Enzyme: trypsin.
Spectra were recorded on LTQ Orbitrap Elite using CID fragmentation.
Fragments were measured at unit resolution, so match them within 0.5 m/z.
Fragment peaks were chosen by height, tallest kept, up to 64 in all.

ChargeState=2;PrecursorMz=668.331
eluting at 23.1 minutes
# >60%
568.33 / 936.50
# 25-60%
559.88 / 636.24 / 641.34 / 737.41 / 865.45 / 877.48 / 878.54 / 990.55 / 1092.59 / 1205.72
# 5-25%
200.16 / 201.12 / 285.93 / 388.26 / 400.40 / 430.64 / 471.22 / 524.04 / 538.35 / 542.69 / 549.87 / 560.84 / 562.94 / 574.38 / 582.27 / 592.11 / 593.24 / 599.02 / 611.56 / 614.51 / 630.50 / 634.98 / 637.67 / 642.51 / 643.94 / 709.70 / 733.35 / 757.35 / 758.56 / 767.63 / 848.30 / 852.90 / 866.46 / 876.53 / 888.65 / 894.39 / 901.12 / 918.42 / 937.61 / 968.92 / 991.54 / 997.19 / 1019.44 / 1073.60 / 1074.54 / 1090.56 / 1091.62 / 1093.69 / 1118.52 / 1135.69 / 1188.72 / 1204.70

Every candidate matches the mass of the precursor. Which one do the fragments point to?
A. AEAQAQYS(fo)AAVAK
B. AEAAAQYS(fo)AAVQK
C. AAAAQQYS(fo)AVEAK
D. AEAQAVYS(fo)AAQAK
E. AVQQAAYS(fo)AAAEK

(A)

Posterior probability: 0.90
Peak annotations:
200.16 → y2-H2O
201.12 → b2
388.26 → y4
471.22 → b5
568.33 → y11++
574.38 → y6
582.27 → b6-NH3
737.41 → y7
865.45 → y8
866.46 → y8 13C
877.48 → b8
878.54 → b8 13C
936.50 → y9
937.61 → y9 13C
1019.44 → b10
1090.56 → a11
1118.52 → b11
1135.69 → y11